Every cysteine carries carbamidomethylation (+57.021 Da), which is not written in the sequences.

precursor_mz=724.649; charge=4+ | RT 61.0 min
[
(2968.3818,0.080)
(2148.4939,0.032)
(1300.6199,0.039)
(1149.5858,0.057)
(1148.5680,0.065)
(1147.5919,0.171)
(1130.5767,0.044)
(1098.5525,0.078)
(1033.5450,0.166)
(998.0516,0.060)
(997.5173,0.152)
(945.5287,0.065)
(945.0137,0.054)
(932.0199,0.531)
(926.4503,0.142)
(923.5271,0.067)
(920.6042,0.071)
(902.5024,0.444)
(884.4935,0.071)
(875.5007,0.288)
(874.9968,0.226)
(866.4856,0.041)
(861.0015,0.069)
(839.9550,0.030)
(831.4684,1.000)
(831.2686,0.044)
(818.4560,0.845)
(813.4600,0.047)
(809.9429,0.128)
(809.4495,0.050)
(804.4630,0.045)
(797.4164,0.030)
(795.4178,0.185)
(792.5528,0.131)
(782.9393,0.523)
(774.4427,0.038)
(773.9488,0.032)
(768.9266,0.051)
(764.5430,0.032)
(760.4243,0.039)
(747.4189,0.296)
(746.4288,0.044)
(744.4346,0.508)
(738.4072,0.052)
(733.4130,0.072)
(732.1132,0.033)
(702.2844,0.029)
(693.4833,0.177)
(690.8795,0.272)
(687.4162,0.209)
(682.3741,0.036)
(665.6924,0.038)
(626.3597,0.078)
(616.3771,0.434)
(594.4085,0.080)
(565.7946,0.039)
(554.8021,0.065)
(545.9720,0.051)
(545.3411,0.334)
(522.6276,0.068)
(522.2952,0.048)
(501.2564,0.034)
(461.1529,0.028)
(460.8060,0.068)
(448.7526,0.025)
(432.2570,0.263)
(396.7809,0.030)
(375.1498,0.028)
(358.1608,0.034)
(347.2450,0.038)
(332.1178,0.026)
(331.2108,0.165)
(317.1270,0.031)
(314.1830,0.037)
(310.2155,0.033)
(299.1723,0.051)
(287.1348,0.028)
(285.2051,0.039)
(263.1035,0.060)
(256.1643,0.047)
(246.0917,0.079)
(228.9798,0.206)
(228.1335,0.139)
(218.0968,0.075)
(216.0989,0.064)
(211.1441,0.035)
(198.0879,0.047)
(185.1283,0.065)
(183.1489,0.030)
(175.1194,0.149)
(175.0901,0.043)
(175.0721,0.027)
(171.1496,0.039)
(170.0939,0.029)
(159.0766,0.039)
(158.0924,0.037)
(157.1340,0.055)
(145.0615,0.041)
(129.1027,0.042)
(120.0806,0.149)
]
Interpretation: KRPIVVVQSEDELAAINMASGAALTGVR
Estimated confidence: confident, 99%
Elemental formula: C124H215N37O40S
Intensity explained: 78%
Measured neutral mass: 2894.567 Da
Order not fixed by the main ion series: K1-R2, P3-V5, S9-D11, G26-V27
Ions assigned:
145.0615 SG internal
157.1340 LA-CO internal
158.0924 y1-NH3
159.0766 AS internal
175.1194 y1
183.1489 PI-CO internal
185.1283 LA internal
198.0879 QS-H2O internal
211.1441 PI internal
216.0989 QS internal
218.0968 NM-CO internal
228.1335 VQ internal
246.0917 NM internal
256.1643 LAA internal
285.2051 b2
287.1348 ASGA internal
299.1723 AIN internal
310.2155 PIV internal
314.1830 y3-NH3
317.1270 NMA internal
331.2108 y3
347.2450 b6²⁺
358.1608 DEL internal
396.7809 b7²⁺
432.2570 y4
460.8060 b8²⁺
461.1529 SEDE internal
522.2952 b14³⁺
522.6276 b14³⁺+i
545.3411 y5
545.9720 b15³⁺
594.4085 b5
616.3771 y6
626.3597 b11²⁺
682.3741 b12-NH3²⁺
687.4162 y7
690.8795 b12²⁺
693.4833 b6
738.4072 b13-H2O²⁺
744.4346 y8
747.4189 b13²⁺
782.9393 b14²⁺
792.5528 b7
809.4495 b15-H2O²⁺
809.9429 b15-NH3²⁺
813.4600 y9-H2O
818.4560 b15²⁺
831.4684 y9
866.4856 b16-NH3²⁺
874.9968 b16²⁺
875.5007 b16²⁺+i
884.4935 y10-H2O
902.5024 y10
920.6042 b8
932.0199 b17²⁺
1033.5450 y11
1130.5767 y12-NH3
1147.5919 y12

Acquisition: Sample details: organism: Metallosphaera javensis and Candidatus Micrarchaeota ARM-1; material: whole cells; treatment: co-culture with symbiont ARM-1. Peptides were generated by digestion with trypsin. Acquisition details: instrument Orbitrap Exploris 480, fragmentation HCD.